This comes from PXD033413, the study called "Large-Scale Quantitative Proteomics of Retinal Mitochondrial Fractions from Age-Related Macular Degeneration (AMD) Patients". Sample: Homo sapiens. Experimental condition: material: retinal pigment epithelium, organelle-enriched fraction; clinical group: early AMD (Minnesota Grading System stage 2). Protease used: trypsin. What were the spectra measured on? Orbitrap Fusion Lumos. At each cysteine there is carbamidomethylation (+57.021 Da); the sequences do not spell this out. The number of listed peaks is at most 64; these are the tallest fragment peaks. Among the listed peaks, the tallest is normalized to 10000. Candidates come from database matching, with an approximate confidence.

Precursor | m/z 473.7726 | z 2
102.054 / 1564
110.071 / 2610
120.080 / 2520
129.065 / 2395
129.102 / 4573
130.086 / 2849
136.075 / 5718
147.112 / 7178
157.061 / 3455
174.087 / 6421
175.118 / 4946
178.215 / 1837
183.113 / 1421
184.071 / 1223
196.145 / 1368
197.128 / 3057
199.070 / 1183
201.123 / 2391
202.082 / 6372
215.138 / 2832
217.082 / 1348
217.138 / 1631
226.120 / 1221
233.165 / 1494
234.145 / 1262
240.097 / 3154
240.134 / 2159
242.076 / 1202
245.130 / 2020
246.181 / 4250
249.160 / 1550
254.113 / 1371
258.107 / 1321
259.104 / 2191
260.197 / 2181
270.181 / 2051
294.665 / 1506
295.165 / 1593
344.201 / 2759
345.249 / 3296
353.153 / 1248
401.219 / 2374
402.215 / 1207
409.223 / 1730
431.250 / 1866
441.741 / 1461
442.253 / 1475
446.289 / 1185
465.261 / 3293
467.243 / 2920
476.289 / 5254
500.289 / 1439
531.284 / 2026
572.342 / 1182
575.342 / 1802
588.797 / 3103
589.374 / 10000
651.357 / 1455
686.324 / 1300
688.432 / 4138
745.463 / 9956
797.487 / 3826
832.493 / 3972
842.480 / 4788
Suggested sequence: NSGVLMVVK
Posterior probability: 99%
Next best: none
Modifications: none
Elemental formula: C41H75N11O12S
Theoretical neutral mass: 945.5317 Da
Intensity explained: 47%
Backbone bonds with an ion: 8 of 8
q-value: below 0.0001
Observed mass: 945.531 Da
Peak annotations:
- 589.37: y5
- 745.46: y7
- 147.11: y1
- 174.09: a2
- 202.08: b2
- 476.29: y4
- 129.10: y1-18
- 246.18: y2
- 832.49: y8
- 345.25: y3
- 465.26: parent-17^2+
- 130.09: y1-17
- 344.20: internal VLM
- 401.22: internal GVLM
- 259.10: b3
- 270.18: internal GVL
- 245.13: internal LM
- 217.14: internal LM-28
- 184.07: b2-18
- 242.08: b3-17
- 572.34: y5-17